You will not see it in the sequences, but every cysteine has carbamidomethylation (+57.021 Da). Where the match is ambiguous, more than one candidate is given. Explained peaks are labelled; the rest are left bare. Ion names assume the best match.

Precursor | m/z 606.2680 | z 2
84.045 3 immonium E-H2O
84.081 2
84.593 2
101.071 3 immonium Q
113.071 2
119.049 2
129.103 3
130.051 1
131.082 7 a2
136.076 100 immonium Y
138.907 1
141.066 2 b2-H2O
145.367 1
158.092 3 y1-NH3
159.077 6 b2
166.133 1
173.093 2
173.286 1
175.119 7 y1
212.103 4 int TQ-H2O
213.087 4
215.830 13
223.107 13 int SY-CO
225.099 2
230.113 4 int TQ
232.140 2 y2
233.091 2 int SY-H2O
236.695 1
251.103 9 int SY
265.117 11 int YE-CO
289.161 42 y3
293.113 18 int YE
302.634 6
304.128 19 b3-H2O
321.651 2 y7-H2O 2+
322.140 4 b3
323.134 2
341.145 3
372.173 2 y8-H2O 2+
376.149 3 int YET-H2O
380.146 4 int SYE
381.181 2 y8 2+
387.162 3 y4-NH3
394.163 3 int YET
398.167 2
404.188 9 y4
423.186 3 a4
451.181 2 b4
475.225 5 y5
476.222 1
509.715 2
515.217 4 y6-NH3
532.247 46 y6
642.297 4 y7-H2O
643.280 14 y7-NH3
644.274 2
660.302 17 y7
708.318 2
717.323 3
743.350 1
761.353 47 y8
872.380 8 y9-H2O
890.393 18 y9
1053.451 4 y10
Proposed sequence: ASYETQGADGGR (confidence 0.99)
Formula: C48H74N16O21
Error: +0.0 ppm
Protein match: T-cell immunomodulatory protein (tip, S0ERX7)
Residues: 449-460
Protein's organism: Echinococcus multilocularis

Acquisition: Sample organism: Echinococcus multilocularis. Conditions of this sample: material: metacestode vesicle tissue; method: nanoLC C18, Q Exactive, data-dependent label-free. Enzymatic digestion was performed using trypsin. Precursor fragmentation: HCD.